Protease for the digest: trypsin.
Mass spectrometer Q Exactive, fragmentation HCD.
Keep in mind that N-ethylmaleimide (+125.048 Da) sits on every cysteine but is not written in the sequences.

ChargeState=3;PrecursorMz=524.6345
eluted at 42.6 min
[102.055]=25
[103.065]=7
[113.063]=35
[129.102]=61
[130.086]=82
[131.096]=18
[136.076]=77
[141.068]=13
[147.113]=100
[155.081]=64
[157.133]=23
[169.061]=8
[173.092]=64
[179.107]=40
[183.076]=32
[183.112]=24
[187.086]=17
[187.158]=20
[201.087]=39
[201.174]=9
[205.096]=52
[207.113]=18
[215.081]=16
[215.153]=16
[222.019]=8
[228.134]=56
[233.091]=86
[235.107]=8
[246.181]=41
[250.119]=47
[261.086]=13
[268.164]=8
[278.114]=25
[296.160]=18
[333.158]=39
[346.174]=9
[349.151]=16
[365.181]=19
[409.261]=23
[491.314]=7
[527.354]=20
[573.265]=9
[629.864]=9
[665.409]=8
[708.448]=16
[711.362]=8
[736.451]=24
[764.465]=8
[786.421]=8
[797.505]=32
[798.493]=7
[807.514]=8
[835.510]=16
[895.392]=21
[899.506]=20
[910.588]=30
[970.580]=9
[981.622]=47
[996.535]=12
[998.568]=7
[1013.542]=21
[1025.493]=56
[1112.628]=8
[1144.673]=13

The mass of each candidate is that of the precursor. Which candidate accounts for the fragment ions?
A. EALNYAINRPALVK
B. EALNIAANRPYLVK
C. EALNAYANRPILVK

A, which is EALNYAINRPALVK. Matches (b and y ions) = 10 for A, 5 for B and 6 for C.

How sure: almost certain
Fragment annotation: {"147.113": "y1", "246.181": "y2", "527.354": "y5", "797.505": "y7", "910.588": "y8", "981.622": "y9", "491.314": "y9²⁺", "1144.673": "y10", "629.864": "y11²⁺", "201.087": "b2", "129.102": "y1-H2O", "130.086": "y1-NH3", "183.076": "b2-H2O", "296.160": "b3-H2O", "573.265": "b5-H2O", "102.055": "a1", "173.092": "a2", "349.151": "int. NYA", "136.076": "immonium Y"}